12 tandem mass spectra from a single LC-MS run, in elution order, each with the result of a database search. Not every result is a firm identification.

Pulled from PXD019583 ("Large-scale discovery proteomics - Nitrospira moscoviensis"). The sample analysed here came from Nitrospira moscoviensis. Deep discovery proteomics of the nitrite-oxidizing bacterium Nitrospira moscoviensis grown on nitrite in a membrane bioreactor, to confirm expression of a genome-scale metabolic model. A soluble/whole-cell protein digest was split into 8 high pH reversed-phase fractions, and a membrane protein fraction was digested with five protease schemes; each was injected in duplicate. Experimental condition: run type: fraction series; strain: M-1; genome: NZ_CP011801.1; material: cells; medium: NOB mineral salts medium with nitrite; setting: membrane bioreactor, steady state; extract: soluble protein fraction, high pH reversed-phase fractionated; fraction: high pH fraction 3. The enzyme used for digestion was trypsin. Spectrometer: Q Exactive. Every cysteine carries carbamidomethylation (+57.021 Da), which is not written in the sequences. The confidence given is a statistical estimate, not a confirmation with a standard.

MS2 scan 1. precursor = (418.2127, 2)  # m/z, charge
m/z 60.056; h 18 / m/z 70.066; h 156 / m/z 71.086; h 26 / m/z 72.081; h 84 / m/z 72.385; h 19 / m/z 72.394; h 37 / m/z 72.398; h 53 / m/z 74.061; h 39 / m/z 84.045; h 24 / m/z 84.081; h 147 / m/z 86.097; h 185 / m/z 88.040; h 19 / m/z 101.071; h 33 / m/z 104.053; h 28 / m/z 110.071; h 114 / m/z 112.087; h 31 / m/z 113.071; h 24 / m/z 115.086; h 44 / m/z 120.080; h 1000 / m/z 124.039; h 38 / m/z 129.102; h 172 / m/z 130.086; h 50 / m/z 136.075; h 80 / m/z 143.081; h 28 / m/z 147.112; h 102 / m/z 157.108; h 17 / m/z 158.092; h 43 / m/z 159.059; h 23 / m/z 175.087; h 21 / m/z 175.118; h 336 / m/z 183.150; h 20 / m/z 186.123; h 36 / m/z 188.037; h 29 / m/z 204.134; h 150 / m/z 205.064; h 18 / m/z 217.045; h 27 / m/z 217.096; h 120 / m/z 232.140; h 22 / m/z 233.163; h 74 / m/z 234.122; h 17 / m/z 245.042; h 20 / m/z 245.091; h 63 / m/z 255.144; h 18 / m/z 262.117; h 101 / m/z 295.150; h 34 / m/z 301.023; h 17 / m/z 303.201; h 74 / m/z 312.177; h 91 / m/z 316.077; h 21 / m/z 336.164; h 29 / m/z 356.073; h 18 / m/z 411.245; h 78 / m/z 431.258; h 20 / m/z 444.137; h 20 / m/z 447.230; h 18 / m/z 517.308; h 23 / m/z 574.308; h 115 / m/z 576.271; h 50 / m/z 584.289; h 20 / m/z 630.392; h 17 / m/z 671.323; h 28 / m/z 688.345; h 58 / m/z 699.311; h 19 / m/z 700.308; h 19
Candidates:
  FNGERGR (85%)
  another sequence or form (15%)
Interpreted peaks:
84.045: imm(E-H2O)
112.087: imm(R-NH3)
120.080: imm(F)
157.108: y(1)-H2O
158.092: y(1)-NH3
175.118: y(1)
232.140: y(2)
234.122: a(2)
245.091: b(2)-NH3
262.117: b(2)
336.164: y(6)-NH3^2
574.308: y(5)
671.323: y(6)-NH3
688.345: y(6)

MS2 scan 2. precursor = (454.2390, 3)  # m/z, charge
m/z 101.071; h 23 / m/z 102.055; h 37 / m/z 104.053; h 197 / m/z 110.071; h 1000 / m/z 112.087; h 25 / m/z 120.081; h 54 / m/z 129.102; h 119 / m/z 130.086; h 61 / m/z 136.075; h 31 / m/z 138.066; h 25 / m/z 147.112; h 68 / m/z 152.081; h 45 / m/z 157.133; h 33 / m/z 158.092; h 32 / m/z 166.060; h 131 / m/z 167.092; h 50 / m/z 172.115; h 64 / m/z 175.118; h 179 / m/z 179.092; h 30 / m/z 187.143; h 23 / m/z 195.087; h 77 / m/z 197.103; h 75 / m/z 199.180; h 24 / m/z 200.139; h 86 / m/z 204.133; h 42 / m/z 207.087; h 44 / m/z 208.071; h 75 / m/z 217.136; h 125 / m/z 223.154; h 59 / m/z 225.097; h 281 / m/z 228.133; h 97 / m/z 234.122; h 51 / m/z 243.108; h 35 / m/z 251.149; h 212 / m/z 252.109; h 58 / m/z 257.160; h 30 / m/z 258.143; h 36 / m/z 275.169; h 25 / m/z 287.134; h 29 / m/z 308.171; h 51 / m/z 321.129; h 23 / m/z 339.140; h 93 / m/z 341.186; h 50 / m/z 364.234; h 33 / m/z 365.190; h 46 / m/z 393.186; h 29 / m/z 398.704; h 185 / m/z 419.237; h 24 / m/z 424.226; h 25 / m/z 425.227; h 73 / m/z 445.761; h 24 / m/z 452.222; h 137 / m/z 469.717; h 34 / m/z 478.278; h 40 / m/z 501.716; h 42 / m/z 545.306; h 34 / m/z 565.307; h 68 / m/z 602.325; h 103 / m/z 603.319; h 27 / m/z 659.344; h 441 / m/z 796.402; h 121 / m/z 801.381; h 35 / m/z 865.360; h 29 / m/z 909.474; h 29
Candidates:
  SHNLIHGGGAIER (99%)
Interpreted peaks:
102.055: imm(E)
110.071: imm(H)
112.087: imm(R-NH3)
158.092: y(1)-NH3
167.092: int HG-CO
175.118: y(1)
195.087: int HG
197.103: a(2)
200.139: int NL-CO
207.087: b(2)-H2O
223.154: int IH-CO
225.097: b(2)
228.133: int NL
243.108: int GGGA
251.149: int IH
252.109: int HN
287.134: y(2)-NH3
308.171: int IHG
321.129: b(3)-H2O
339.140: b(3)
364.234: int LIH
365.190: int HNL
398.704: y(8)^2
424.226: a(4)
425.227: y(12)^3
452.222: b(4)
478.278: int HNLI
545.306: y(5)
565.307: b(5)
602.325: y(6)
659.344: y(7)
796.402: y(8)

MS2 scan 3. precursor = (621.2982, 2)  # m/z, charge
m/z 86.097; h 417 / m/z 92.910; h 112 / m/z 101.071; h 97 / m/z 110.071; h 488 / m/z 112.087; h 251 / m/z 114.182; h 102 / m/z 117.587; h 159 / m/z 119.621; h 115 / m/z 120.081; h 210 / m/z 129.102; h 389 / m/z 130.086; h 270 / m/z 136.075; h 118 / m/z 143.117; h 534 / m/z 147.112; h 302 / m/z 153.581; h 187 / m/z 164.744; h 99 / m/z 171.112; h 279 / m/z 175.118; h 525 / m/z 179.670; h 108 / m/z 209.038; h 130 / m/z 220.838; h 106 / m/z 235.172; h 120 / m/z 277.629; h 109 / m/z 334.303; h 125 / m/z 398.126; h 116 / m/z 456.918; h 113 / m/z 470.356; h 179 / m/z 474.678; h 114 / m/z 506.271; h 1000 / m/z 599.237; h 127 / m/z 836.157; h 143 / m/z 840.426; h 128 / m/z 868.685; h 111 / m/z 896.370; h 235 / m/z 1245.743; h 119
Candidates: unassigned

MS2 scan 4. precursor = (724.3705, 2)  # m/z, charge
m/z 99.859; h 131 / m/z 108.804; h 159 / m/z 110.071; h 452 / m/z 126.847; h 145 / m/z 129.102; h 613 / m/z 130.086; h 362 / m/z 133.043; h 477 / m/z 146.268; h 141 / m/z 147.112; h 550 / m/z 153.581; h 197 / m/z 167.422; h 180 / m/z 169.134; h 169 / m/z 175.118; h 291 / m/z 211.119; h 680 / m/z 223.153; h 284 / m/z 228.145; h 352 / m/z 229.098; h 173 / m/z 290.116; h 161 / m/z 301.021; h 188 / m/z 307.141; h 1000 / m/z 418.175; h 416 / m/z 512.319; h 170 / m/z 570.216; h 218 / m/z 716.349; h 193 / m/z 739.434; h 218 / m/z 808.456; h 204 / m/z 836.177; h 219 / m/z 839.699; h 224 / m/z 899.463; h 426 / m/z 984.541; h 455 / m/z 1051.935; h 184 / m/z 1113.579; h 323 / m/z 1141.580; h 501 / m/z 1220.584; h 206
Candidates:
  ARPVTTLCIECK (90%)
Interpreted peaks:
129.102: y(1)-H2O
130.086: y(1)-NH3
133.043: imm(C(cam))
147.112: y(1)
211.119: b(2)-NH3
228.145: b(2)
290.116: y(2)-NH3
307.141: y(2)
418.175: y(3)-H2O
739.434: b(7)
899.463: b(8)
1141.580: b(10)
1220.584: y(10)

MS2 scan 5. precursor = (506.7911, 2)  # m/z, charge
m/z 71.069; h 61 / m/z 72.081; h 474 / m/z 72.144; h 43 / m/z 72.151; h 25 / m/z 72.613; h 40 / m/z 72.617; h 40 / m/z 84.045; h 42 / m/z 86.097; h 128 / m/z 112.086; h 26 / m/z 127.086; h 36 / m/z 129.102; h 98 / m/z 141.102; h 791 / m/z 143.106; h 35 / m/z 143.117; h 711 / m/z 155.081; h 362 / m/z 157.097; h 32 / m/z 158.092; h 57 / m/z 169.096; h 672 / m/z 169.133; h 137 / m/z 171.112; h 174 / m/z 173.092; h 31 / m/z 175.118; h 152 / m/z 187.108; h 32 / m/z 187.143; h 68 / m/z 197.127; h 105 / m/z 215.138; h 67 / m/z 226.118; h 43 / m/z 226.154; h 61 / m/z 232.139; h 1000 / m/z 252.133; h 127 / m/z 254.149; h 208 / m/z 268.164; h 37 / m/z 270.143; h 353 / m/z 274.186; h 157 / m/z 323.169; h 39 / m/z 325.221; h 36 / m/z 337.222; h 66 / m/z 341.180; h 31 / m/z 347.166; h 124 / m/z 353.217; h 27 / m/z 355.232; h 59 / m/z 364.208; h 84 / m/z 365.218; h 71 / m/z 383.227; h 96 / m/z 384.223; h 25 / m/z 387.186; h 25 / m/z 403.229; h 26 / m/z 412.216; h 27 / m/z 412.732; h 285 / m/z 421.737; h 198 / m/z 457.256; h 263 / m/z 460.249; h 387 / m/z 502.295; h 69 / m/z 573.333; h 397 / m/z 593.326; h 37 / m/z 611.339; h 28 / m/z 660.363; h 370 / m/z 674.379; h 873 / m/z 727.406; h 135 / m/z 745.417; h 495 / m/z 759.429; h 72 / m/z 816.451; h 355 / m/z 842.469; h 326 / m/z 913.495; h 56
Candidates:
  VPGVSAVEVR (99%)
Interpreted peaks:
72.081: imm(V)
84.045: imm(E-H2O)
112.086: imm(R-NH3)
158.092: y(1)-NH3
169.133: a(2)
175.118: y(1)
197.127: b(2)
226.154: a(3)
254.149: b(3)
274.186: y(2)
325.221: a(4)
341.180: int PGVS
353.217: b(4)
387.186: int SAVE
403.229: y(3)
412.216: int PGVSA
457.256: y(9)^2
502.295: y(4)
573.333: y(5)
660.363: y(6)
759.429: y(7)
816.451: y(8)
Probably mixed in: AVPATIIDGR (2+), giving b(2) 171.112, y(2) 232.139, b(3) 268.164, y(3) 347.166, y(4) 460.249, y(6) 674.379, y(7) 745.417, y(8) 842.469

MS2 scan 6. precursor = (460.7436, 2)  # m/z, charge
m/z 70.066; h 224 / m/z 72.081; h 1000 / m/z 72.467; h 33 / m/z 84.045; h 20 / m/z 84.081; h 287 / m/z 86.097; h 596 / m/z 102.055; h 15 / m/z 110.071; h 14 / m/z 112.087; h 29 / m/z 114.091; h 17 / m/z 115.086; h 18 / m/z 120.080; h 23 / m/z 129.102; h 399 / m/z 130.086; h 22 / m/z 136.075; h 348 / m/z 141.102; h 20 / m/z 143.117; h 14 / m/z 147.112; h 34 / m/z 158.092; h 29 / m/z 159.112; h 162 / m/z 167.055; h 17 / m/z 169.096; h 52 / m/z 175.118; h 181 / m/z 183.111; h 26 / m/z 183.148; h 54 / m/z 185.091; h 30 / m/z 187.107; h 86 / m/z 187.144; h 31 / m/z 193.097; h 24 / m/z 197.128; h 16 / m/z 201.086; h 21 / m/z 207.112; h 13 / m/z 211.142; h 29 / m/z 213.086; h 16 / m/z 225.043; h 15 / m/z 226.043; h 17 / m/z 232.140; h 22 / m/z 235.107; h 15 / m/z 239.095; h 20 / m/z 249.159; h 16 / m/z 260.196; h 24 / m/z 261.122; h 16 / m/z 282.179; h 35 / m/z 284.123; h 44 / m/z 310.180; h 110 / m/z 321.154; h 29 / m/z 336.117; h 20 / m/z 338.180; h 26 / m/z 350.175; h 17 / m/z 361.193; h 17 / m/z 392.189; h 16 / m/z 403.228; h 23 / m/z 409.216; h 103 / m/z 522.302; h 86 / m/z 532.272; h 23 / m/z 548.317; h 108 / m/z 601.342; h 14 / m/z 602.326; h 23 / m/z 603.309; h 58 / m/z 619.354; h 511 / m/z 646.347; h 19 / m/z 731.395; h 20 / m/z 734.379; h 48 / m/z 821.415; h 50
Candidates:
  VSDPLAYR (99%)
Interpreted peaks:
70.066: imm(P)
72.081: imm(V)
86.097: imm(L/I)
112.087: imm(R-NH3)
136.075: imm(Y)
158.092: y(1)-NH3
159.112: a(2)
169.096: b(2)-H2O
175.118: y(1)
183.148: int PL-CO
185.091: int DP-CO
187.107: b(2)
207.112: int AY-CO
211.142: int PL
213.086: int DP
235.107: int AY
282.179: int PLA
284.123: b(3)-H2O
310.180: y(5)^2
321.154: y(2)-NH3
338.180: y(2)
392.189: y(3)-NH3
409.216: y(3)
522.302: y(4)
602.326: y(5)-NH3
619.354: y(5)
734.379: y(6)
821.415: y(7)

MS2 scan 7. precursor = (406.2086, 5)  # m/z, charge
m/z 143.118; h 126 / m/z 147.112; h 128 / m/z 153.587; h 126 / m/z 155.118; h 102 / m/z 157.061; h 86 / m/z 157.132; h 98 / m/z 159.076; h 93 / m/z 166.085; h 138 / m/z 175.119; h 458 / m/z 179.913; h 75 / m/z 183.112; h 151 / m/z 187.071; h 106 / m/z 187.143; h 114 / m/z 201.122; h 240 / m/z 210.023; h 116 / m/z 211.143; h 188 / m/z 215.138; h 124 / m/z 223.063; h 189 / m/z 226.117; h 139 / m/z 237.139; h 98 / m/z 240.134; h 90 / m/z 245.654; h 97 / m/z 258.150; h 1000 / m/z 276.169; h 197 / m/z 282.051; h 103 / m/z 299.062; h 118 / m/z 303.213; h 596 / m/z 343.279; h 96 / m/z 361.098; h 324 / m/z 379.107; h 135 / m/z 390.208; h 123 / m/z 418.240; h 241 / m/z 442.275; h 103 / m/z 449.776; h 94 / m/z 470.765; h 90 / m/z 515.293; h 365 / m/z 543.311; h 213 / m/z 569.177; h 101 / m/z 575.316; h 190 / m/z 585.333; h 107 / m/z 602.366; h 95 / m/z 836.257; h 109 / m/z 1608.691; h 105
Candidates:
  FKELNEAHEVLSDPDKR (90%)
Interpreted peaks:
175.119: y(1)
258.150: y(4)^2
276.169: b(2)
303.213: y(2)
418.240: y(3)
515.293: y(4)

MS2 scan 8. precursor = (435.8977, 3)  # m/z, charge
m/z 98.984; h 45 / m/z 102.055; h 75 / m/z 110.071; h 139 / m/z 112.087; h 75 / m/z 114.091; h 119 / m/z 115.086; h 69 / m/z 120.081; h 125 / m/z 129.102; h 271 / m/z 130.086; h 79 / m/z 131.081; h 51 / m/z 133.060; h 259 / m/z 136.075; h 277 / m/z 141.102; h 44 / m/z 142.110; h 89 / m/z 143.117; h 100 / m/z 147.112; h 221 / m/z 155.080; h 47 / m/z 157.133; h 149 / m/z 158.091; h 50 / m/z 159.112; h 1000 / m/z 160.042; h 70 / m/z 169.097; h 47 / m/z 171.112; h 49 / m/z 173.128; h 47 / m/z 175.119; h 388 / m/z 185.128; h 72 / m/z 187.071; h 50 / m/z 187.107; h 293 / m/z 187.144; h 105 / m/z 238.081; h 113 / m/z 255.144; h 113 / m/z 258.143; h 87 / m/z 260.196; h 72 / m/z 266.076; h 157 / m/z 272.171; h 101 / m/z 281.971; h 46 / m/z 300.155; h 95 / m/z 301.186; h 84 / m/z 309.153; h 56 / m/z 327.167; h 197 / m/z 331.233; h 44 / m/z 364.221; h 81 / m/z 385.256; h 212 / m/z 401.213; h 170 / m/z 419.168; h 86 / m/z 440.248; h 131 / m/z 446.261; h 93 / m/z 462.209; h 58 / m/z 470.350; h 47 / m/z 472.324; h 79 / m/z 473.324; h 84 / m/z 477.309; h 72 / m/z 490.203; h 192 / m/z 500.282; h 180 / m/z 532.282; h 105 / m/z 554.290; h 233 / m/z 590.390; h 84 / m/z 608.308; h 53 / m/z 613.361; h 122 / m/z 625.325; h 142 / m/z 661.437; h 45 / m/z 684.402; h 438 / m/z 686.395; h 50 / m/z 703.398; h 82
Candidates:
  M[Oxidation]RDAIGSLDALK (90%)
Interpreted peaks:
112.087: imm(R-NH3)
129.102: y(1)-H2O
130.086: y(1)-NH3
147.112: y(1)
260.196: y(2)
331.233: y(3)
419.168: b(3)
446.261: y(4)
462.209: a(4)
490.203: b(4)
703.398: y(7)

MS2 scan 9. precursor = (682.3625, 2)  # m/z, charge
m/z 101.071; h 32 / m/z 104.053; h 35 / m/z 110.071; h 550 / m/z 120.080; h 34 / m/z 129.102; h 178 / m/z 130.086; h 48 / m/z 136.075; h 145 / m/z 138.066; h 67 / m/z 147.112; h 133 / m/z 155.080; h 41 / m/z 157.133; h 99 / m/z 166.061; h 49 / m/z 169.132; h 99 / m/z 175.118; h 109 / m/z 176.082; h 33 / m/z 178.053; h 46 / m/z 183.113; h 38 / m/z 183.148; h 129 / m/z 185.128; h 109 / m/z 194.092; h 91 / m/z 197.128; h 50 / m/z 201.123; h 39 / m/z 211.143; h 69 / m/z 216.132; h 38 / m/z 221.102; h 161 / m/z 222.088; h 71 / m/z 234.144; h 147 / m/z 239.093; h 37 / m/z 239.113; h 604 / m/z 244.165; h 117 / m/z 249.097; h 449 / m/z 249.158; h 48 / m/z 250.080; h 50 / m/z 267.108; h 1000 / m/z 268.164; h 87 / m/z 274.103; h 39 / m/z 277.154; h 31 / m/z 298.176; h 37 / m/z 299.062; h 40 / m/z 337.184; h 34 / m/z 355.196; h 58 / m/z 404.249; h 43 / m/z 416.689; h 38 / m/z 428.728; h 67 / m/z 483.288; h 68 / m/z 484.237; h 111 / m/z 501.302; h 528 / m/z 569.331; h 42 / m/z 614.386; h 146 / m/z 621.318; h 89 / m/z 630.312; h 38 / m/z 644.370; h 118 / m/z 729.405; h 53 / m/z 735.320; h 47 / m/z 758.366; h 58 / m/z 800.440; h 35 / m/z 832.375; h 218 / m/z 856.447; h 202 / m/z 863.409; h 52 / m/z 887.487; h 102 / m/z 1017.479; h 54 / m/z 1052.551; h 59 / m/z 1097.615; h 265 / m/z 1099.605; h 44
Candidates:
  HEPISADLPGLSK (99%)
Interpreted peaks:
110.071: imm(H)
129.102: y(1)-H2O
130.086: y(1)-NH3
147.112: y(1)
155.080: int PG
183.113: int IS-H2O
183.148: int PI-CO
201.123: int IS
211.143: int PI
216.132: y(2)-H2O
234.144: y(2)
239.113: a(2)
249.097: b(2)-H2O
267.108: b(2)
268.164: int LPG
274.103: int SAD
298.176: int PIS
355.196: int PGLS
404.249: y(4)
483.288: y(5)-H2O
484.237: int PISAD
501.302: y(5)
614.386: y(6)
729.405: y(7)
800.440: y(8)
887.487: y(9)
1097.615: y(11)

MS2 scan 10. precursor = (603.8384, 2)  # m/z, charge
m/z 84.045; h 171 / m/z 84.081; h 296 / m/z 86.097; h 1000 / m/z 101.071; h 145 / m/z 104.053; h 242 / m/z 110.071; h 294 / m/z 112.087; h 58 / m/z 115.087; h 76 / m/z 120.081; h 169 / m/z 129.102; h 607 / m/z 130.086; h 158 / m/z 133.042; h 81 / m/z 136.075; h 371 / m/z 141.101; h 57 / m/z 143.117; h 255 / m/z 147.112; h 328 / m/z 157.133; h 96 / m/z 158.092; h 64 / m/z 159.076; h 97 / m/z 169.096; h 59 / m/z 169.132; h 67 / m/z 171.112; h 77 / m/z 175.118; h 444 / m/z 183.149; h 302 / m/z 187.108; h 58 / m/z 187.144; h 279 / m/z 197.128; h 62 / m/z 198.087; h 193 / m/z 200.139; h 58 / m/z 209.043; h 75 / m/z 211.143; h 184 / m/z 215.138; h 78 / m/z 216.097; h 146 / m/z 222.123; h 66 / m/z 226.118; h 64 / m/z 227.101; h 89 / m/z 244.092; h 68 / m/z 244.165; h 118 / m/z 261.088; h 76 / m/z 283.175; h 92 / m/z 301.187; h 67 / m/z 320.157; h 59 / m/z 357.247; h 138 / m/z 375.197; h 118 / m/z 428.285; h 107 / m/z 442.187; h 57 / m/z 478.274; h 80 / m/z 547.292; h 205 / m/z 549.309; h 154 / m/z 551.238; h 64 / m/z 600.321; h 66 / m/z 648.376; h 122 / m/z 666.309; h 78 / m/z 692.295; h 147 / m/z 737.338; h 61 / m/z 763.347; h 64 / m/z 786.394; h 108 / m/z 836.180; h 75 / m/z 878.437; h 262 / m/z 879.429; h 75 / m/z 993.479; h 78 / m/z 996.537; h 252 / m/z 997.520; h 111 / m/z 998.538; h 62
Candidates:
  LPPLADGDAPLK (99%)
Interpreted peaks:
84.081: imm(K-NH3)
86.097: imm(L/I)
129.102: y(1)-H2O
130.086: y(1)-NH3
147.112: y(1)
183.149: a(2)
211.143: b(2)
244.092: int ADG
357.247: y(3)
428.285: y(4)
547.292: y(11)^2
786.394: y(8)
996.537: y(10)

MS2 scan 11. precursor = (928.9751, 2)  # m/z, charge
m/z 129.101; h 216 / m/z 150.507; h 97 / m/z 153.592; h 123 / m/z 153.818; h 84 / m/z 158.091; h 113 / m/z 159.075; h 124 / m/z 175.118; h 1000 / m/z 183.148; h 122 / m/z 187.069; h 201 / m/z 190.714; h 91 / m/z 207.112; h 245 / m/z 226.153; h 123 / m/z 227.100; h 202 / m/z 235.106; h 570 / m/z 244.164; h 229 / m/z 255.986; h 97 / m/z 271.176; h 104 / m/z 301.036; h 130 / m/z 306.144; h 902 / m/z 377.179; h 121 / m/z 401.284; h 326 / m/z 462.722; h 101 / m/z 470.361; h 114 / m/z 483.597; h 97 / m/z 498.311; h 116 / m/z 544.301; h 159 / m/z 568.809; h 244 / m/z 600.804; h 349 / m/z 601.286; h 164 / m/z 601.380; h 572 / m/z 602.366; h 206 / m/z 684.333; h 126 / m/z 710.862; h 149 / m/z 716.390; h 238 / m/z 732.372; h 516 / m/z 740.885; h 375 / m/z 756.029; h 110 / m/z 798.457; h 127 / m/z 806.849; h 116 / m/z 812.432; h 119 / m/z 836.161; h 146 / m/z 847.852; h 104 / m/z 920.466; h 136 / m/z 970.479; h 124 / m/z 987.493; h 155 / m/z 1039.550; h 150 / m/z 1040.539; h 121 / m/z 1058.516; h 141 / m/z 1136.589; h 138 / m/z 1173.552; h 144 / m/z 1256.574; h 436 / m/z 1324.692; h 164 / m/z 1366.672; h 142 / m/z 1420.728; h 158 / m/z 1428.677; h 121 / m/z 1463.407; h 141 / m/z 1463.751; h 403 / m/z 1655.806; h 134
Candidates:
  SFAAPPAEVRDDAELLR (90%)
Interpreted peaks:
158.091: y(1)-NH3
159.075: int DA-CO
175.118: y(1)
187.069: int DA
207.112: a(2)
235.106: b(2)
271.176: y(2)-NH3
306.144: b(3)
377.179: b(4)
401.284: y(3)
716.390: y(6)
732.372: y(13)-NH3^2
740.885: y(13)^2
920.466: prec-NH3^2
970.479: y(8)-NH3
1256.574: b(12)
1463.751: y(13)-NH3

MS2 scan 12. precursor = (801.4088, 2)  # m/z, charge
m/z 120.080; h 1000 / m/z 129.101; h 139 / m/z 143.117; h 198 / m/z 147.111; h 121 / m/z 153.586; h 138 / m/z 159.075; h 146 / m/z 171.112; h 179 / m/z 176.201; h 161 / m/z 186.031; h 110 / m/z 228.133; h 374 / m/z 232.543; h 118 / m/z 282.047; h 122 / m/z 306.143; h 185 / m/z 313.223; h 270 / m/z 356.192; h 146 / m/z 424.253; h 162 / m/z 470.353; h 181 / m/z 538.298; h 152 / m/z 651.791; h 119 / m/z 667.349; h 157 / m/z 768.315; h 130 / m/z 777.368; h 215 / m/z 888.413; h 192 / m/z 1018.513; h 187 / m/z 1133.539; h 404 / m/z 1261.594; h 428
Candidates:
  LGGIGADIQTGLDESR (90%)
Interpreted peaks:
143.117: a(2)
171.112: b(2)
228.133: b(3)
777.368: y(7)
1018.513: y(9)
1133.539: y(10)
1261.594: y(12)